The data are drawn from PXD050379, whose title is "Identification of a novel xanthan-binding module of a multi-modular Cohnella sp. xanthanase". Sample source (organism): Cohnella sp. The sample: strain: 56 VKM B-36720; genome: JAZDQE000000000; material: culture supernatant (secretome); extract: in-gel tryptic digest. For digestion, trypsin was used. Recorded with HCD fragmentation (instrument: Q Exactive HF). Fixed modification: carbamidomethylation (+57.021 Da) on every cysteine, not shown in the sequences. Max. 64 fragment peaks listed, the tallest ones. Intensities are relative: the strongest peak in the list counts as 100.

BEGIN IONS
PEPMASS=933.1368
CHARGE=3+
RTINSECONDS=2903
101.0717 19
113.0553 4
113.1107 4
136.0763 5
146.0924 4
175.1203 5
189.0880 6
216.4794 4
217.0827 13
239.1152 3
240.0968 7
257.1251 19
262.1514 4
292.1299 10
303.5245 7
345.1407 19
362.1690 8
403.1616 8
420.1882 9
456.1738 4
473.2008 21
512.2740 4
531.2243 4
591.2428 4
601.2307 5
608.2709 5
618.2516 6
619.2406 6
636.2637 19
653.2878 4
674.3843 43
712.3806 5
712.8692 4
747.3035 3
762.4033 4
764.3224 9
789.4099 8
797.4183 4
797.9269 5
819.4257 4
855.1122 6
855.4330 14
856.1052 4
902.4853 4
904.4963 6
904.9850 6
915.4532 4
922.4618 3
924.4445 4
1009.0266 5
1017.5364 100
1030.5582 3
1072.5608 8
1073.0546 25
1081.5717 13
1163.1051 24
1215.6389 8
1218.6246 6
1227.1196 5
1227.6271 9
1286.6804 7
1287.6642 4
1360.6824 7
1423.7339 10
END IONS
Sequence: SEQQYQPETLAVHAGQQIDPTTLSR, 99%
Modifications: none
Cleavages seen: 16 of 24
Precursor neutral mass: 2796.389 Da
Peak assignments: 175.1203 is y1, 262.1514 is y2, 674.3843 is y6, 789.4099 is y7, 902.4853 is y8, 1030.5582 is y9, 1215.6389 is y11, 1286.6804 is y12, 1423.7339 is y13, 712.3806 is y13++, 797.4183 is y15++, 904.4963 is y17++, 1017.5364 is y19++, 1081.5717 is y20++, 1163.1051 is y21++, 1227.1196 is y22++, 217.0827 is b2, 345.1407 is b3, 473.2008 is b4, 636.2637 is b5, 764.3224 is b6, 1009.0266 is y19-NH3++, 1072.5608 is y20-H2O++, 1073.0546 is y20-NH3++, 1218.6246 is y22-NH3++, 456.1738 is b4-NH3, 618.2516 is b5-H2O, 619.2406 is b5-NH3, 747.3035 is b6-NH3, 189.0880 is a2, 608.2709 is a5, 257.1251 is int. QQ, 292.1299 is int. QY, 420.1882 is int. QQY, 512.2740 is int. PETLA, 101.0717 is Imm-Q, 136.0763 is Imm-Y, 797.9269 is y15++ isotope, 1227.6271 is y22++ isotope